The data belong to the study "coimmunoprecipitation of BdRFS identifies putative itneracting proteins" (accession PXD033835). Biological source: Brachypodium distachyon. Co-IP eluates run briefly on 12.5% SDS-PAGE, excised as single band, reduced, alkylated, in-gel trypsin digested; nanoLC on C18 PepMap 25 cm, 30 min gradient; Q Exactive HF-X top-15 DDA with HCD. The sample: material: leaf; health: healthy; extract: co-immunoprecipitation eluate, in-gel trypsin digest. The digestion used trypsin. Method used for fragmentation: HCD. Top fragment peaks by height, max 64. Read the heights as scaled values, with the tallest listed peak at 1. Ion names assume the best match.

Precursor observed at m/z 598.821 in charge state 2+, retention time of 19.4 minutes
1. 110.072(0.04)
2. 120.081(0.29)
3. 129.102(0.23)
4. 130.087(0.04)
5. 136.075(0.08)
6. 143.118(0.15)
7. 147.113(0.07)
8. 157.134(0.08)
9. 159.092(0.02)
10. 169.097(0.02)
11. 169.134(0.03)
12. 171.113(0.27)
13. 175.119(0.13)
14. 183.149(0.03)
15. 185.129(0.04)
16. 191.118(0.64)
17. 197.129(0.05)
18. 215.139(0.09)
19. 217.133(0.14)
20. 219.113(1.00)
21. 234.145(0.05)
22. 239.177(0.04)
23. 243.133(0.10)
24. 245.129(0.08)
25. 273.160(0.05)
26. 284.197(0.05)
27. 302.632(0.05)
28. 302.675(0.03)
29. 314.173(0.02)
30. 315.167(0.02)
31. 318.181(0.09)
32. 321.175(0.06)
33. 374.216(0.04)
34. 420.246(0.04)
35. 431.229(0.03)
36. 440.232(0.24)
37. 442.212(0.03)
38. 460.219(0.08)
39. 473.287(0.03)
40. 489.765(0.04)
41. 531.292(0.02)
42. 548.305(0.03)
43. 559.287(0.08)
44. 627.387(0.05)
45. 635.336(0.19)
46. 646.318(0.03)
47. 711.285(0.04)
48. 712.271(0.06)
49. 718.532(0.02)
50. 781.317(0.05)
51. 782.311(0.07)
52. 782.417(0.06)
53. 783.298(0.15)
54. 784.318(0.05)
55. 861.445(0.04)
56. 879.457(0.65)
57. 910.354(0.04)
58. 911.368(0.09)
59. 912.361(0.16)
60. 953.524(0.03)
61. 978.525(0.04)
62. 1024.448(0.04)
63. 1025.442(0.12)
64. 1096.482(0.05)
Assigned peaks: 147.113 y1 +K, 234.145 y2 +S, 321.175 y3 +S, 420.246 y4 +V, 548.305 y5 +Q, 635.336 y6 +S, 879.457 y8 +PF, 440.232 y8(2+), 978.525 y9 +V, 489.765 y9(2+), 219.113 b2 +AF, 318.181 b3 +V, 129.102 y1-H2O, 130.087 y1-NH3, 861.445 y8-H2O, 431.229 y8-H2O(2+), 191.118 a2, 169.134 int(VP-CO), 197.129 int(VP), 217.133 int(PF-CO), 245.129 int(PF), 315.167 int(SQV), 460.219 int(PFSQ), 559.287 int(PFSQV), 646.318 int(PFSQVS), 120.081 Imm-F
ID: AFVPFSQVSSK
Reliability: high
Mods: none; Calculated mass: 1195.6237 Da; Explained intensity: 63%; Measured neutral mass: 1195.627 Da